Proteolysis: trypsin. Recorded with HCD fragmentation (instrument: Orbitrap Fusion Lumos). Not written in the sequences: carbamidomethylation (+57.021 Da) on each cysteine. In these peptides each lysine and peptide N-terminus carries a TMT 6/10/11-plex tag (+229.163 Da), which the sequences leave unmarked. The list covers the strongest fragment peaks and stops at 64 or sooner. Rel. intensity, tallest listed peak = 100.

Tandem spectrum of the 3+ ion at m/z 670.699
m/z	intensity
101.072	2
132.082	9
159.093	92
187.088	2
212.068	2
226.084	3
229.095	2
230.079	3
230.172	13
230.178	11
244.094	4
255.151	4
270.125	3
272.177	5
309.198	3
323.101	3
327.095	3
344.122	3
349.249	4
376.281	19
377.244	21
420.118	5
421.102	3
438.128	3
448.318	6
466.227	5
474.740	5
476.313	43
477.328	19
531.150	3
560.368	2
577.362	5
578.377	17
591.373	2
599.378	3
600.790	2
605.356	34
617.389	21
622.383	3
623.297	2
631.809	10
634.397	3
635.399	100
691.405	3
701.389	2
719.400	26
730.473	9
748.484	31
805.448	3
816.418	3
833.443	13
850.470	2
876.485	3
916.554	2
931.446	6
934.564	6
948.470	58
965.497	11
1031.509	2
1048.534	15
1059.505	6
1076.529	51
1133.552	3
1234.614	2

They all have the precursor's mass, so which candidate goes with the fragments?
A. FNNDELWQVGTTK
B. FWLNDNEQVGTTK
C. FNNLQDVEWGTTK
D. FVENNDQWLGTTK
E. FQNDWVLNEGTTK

Chosen: D (FVENNDQWLGTTK). b and y ion matches: 5 for A, 5 for B, 5 for C, 13 for D and 5 for E.

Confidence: 99%
Annotated peaks:
101.072 Q immonium
159.093 W immonium
226.084 int. EN-H2O
229.095 int. NN
230.079 int. ND
230.172 cleaved tag
244.094 int. EN
309.198 y4-H2O^2
344.122 int. NND
349.249 a1
376.281 y1
377.244 b1
448.318 a2
476.313 b2
477.328 y2
560.368 y3-H2O
577.362 a3
578.377 y3
605.356 b3
617.389 y4-H2O
635.399 y4
691.405 a4
701.389 b4-H2O
719.400 b4
730.473 y5-H2O
748.484 y5
805.448 a5
816.418 b5-NH3
833.443 b5
916.554 y6-H2O
931.446 b6-NH3
934.564 y6
948.470 b6
1048.534 a7
1059.505 b7-NH3
1076.529 b7